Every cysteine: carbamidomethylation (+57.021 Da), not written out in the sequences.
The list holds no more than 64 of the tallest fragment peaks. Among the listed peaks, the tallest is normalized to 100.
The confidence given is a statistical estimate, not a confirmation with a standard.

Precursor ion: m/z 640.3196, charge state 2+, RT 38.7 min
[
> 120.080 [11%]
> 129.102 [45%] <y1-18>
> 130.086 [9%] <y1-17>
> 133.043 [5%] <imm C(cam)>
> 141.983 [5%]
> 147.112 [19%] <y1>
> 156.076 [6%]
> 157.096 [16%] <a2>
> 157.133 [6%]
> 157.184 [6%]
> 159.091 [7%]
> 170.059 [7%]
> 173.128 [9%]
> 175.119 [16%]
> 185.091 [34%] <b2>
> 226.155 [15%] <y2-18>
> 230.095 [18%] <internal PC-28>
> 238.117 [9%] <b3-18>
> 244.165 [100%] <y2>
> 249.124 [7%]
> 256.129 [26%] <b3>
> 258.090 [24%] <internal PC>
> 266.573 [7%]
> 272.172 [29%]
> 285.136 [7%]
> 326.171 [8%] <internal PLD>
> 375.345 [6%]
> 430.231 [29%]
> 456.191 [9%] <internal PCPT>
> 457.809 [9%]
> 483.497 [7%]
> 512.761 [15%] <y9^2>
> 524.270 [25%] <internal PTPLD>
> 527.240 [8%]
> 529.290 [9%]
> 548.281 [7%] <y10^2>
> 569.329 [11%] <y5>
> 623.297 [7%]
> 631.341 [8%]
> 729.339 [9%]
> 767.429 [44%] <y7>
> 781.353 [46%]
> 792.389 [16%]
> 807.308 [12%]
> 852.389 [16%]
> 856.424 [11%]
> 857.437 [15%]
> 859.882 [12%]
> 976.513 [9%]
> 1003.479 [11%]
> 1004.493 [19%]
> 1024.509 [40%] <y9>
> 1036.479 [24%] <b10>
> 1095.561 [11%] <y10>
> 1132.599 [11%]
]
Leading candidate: SPAPCPTPLDPK (prob. 0.99)
Modified residues: only the fixed ones; Monoisotopic mass: 1278.6278 Da; Bond coverage: 6 of 11; From protein: Phospholipid-transporting ATPase ABCA7 (ABCA7, Q8IZY2); Species: Homo sapiens; Neutral mass: 1278.625 Da

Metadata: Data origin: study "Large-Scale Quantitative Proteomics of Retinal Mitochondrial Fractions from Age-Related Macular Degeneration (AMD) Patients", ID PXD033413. Species: Homo sapiens. Protease for the digest: trypsin. Mass spectrometer used: Orbitrap Fusion Lumos.